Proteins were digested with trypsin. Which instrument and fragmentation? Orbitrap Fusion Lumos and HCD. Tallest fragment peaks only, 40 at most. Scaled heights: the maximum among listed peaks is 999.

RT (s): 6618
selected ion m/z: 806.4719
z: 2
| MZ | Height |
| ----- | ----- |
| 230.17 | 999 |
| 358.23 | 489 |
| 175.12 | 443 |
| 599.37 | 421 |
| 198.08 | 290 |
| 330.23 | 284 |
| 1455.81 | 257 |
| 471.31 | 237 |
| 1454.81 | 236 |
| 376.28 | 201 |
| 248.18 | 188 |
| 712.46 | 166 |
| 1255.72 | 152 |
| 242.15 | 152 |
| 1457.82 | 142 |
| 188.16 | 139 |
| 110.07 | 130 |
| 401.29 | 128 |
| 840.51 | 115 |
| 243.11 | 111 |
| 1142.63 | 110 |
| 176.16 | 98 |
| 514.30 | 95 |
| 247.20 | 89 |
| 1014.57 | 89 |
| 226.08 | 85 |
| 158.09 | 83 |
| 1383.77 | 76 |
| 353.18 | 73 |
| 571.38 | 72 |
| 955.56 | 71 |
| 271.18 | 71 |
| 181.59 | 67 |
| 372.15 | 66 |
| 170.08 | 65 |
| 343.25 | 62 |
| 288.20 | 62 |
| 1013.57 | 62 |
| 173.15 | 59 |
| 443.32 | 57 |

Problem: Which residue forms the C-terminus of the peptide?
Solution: Arginine, i.e. R.

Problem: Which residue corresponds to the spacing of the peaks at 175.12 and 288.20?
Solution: Peak-to-peak difference 113.08; matches leucine or isoleucine (L/I), residue mass 113.08.

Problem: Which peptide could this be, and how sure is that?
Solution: [TMT6plex]-QLQLQNQELLR (confident, 99%)

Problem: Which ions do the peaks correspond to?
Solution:
y(1): 175.12
y(2): 288.20
y(3): 401.29
y(8): 1013.57
b(1): 358.23
b(2): 471.31
b(3): 599.37
b(4): 712.46
b(5): 840.51
y(1)-NH3: 158.09
y(2)-NH3: 271.18
a(1): 330.23
a(2): 443.32
a(3): 571.38
int. NQE: 372.15
tag ion: 230.17

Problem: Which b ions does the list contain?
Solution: b1, b2, b3, b4 and b5.